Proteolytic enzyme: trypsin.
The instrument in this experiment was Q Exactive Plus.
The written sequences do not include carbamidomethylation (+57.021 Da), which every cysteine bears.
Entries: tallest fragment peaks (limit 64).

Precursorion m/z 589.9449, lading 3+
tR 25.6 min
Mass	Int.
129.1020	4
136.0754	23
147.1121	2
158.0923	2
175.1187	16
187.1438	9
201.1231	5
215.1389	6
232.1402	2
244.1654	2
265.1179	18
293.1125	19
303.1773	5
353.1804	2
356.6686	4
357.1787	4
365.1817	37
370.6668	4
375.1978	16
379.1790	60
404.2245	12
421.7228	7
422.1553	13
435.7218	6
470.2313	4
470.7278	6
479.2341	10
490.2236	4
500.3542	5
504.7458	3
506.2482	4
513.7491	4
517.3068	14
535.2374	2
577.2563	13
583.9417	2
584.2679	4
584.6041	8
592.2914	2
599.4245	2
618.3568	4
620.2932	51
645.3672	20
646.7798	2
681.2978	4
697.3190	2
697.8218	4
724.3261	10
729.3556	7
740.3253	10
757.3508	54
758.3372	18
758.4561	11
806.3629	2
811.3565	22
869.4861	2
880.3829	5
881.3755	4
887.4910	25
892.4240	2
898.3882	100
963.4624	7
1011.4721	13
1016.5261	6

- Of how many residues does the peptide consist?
  14 residues.

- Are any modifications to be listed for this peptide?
  None to report.

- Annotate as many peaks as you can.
  y1 +R	175.1187
y3 +AE	375.1978
y4 +D	490.2236
y5 +S	577.2563
y6 +F	724.3261
y7 +S	811.3565
y8 +S	898.3882
y9 +I	1011.4721
y13^2+	806.3629
b3 +RWY	506.2482
b4 +N	620.2932
b5 +H	757.3508
b5^2+	379.1790
b6^2+ +I	435.7218
b7^2+ +S	479.2341
b11^2+	697.3190
y1-NH3	158.0923
y8-H2O	880.3829
b5-NH3	740.3253
b5-NH3^2+	370.6668
b7-H2O^2+	470.2313
b7-NH3^2+	470.7278
b8-H2O^2+	513.7491
a5	729.3556
precursor-H2O^3+	583.9417
precursor-NH3^3+	584.2679
internal IS	201.1231
imm. Y	136.0754
precursor-NH3^3+ isotope	584.6041

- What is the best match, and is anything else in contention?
  1. RWYNHISSFSDAER - 0.99
Likely co-fragmented peptide: YEELQITAGR, 2+, precursor 590.30. Ions: y2 232.1402, b2 293.1125, y3 303.1773, y4 404.2245, b3 422.1553, y5 517.3068, b4 535.2374, y6 645.3672, y8 887.4910